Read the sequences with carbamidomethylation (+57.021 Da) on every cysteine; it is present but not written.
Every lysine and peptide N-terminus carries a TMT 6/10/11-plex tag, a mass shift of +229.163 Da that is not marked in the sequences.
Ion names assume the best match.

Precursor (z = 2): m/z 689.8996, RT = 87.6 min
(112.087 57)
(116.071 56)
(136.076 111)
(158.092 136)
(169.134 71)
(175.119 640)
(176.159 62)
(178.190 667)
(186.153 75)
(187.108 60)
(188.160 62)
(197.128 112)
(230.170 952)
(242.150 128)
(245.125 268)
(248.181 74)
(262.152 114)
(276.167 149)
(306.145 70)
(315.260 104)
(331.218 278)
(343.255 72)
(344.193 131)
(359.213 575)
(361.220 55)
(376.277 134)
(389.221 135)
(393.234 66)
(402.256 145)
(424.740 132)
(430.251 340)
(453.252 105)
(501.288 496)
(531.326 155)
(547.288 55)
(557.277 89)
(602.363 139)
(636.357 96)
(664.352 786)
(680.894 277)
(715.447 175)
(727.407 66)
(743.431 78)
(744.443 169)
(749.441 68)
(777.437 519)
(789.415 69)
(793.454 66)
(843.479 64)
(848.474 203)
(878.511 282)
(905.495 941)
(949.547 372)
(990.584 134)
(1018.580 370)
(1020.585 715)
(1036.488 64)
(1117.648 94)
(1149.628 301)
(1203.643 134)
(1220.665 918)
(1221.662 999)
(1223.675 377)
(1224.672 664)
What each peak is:
m/z 175.119: y1
m/z 262.152: y2
m/z 361.220: y3
m/z 531.326: y5
m/z 602.363: y6
m/z 715.447: y7
m/z 878.511: y8
m/z 949.547: y9
m/z 1020.585: y10
m/z 359.213: b1
m/z 430.251: b2
m/z 501.288: b3
m/z 664.352: b4
m/z 777.437: b5
m/z 848.474: b6
m/z 905.495: b7
m/z 1018.580: b8
m/z 1117.648: b9
m/z 158.092: y1-17
m/z 245.125: y2-17
m/z 344.193: y3-17
m/z 331.218: a1
m/z 402.256: a2
m/z 636.357: a4
m/z 749.441: a5
m/z 990.584: a8
m/z 680.894: precursor-18^2
m/z 187.108: internal VS
m/z 242.150: internal LAG
m/z 306.145: internal AAY
m/z 112.087: R-17 immonium
m/z 136.076: Y immonium
m/z 230.170: cleaved tag
Shortlist:
* EAAYLAGLVSR, 99%
Mods: only the fixed ones
Chemical formula: C59[13C]4H104N15[15N]O18
Calculated monoisotopic mass: 1377.7819 Da
Cleavages seen: 10 of 10
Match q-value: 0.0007
Stretches of unproven order: none

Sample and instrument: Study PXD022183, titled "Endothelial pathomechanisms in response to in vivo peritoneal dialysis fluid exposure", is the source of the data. This sample is of Homo sapiens origin. Digestion of the proteins employed trypsin. Tandem mass spectra were obtained on Q Exactive by means of HCD fragmentation.